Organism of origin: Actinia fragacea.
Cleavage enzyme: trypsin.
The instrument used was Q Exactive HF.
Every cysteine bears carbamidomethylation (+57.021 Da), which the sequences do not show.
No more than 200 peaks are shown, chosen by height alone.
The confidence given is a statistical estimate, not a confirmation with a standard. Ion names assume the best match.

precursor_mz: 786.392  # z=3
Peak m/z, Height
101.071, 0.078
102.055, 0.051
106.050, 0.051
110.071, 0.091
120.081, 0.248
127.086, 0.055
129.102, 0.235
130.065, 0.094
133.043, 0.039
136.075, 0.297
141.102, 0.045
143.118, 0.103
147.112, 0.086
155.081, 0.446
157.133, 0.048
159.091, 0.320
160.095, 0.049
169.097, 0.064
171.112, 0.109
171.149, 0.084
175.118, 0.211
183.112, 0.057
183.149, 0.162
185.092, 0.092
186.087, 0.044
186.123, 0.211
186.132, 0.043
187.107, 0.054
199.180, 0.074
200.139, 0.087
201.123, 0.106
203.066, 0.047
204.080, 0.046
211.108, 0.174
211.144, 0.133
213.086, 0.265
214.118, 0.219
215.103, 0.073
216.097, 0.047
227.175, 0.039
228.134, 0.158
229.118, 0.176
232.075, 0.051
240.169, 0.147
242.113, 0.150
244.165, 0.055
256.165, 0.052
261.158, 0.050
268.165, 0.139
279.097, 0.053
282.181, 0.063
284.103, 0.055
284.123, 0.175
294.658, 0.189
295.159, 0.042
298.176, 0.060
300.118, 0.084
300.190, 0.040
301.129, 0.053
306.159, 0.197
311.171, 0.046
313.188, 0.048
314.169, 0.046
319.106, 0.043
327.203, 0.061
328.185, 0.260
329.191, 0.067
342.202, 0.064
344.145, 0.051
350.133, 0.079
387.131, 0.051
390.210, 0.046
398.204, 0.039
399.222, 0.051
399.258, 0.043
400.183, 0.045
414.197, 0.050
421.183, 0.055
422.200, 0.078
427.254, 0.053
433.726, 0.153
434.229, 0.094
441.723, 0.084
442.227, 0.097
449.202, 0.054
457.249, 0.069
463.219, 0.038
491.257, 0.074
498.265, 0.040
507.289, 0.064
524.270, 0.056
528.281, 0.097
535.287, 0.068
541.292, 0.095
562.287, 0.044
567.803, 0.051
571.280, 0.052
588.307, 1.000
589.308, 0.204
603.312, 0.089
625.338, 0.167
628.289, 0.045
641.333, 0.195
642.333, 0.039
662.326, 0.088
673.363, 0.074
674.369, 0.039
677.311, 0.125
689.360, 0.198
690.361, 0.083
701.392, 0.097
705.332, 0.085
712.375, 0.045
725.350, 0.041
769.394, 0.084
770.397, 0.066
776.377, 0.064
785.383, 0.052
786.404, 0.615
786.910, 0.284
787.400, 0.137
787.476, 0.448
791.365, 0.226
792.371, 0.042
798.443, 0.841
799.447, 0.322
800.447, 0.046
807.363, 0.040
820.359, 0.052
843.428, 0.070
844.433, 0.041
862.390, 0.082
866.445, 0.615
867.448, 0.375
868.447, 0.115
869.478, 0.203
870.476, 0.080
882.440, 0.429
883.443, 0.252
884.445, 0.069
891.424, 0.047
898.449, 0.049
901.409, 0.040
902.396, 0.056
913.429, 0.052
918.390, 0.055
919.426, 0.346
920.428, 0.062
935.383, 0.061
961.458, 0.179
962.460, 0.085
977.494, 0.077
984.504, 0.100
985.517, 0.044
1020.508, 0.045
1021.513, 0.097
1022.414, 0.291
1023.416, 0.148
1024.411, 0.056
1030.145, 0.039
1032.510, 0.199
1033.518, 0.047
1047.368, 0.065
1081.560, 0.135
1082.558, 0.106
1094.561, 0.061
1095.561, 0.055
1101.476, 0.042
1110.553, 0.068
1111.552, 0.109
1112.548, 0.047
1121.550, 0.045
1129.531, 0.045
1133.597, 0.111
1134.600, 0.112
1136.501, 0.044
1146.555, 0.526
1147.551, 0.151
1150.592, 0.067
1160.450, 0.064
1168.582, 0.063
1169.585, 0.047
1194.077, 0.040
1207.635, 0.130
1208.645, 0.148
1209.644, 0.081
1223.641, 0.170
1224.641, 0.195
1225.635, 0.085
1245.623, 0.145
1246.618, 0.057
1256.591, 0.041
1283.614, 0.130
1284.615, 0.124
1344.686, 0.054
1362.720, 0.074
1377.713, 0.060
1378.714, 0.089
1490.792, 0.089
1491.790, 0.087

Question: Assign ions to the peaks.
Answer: 175.12 -> y1 +R; 390.21 -> y3 +NT; 491.26 -> y4 +T; 588.31 -> y5 +P; 294.66 -> y5²⁺; 701.39 -> y6 +I; 798.44 -> y7 +P; 869.48 -> y8 +A; 984.50 -> y9 +D; 1081.56 -> y10 +P; 1168.58 -> y11 +S; 1283.61 -> y12 +D; 898.45 -> y17²⁺; 171.11 -> b2 +VA; 449.20 -> b4 +YD; 562.29 -> b5 +L; 677.31 -> b6 +D; 776.38 -> b7 +V; 961.46 -> b9 +NA; 571.28 -> y5-NH3; 143.12 -> a2; 282.18 -> internal API; 284.12 -> internal PDA; 300.12 -> internal DSP; 328.19 -> internal LDV; 344.15 -> internal DLD; 350.13 -> internal AYD; 400.18 -> internal DVNA; 414.20 -> internal NAID; 442.23 -> internal LDVN; 463.22 -> internal AYDL; 136.08 -> Y immonium; 295.16 -> y5²⁺ M+1; 329.19 -> internal LDV M+1; 589.31 -> y5 M+1; 799.45 -> y7 M+1; 800.45 -> y7 M+2; 870.48 -> y8 M+1; 962.46 -> b9 M+1; 1082.56 -> y10 M+1; 1169.59 -> y11 M+1; 1284.62 -> y12 M+1

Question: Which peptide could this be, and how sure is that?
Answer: VAYDLDVNAIDSPDAPIPTNTR
Confidence: 99%

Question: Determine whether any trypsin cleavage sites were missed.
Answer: No missed sites.